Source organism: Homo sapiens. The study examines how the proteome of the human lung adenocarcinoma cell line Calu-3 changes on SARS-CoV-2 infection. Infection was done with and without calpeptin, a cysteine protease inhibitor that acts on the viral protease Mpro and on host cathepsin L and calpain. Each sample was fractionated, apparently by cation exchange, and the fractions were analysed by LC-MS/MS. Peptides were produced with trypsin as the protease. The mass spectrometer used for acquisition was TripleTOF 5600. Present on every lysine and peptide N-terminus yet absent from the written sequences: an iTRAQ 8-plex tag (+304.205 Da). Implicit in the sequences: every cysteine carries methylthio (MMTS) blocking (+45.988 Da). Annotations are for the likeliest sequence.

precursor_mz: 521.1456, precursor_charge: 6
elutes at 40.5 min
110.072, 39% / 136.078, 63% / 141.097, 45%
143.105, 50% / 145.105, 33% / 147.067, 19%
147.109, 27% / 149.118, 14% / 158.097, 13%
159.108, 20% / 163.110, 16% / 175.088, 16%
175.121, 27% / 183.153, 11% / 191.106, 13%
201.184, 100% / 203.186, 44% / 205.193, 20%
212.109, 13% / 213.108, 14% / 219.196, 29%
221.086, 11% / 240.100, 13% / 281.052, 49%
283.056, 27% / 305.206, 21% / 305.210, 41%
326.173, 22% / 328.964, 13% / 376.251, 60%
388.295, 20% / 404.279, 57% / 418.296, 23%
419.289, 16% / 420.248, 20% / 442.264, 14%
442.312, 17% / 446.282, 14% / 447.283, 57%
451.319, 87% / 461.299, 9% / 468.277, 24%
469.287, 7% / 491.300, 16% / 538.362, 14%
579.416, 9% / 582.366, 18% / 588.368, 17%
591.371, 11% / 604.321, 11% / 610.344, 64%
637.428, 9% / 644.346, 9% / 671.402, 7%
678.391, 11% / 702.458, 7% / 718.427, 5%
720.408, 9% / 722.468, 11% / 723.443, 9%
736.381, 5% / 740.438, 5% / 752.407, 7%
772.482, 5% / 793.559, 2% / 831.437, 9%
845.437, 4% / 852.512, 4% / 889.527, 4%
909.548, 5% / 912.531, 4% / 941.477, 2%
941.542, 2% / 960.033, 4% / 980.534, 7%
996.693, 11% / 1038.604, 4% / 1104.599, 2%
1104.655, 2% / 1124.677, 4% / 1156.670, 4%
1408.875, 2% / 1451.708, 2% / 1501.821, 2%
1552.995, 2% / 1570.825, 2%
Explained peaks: 451.319 y1, 442.312 y2^2, 996.693 y3, 671.402 y6^2, 376.251 b1, 447.283 b2, 610.344 b3, 723.443 b4, 980.534 b6, 419.289 a2, 582.366 a3, 136.078 Imm-Y, 305.210 whole tag
Candidates:
1) AAYLQETGKPLDETLKK (high)
Chemical formula: C113[13C]28H237N33[15N]4O40; Theoretical neutral mass: 3120.8469 Da; Precursor mass error: -5.4 ppm; Intensity explained: 29%; Bond coverage: 9 of 16; From protein: Annexin A1 (ANXA1, P04083); Residues: 82-98; Measured neutral mass: 3120.830 Da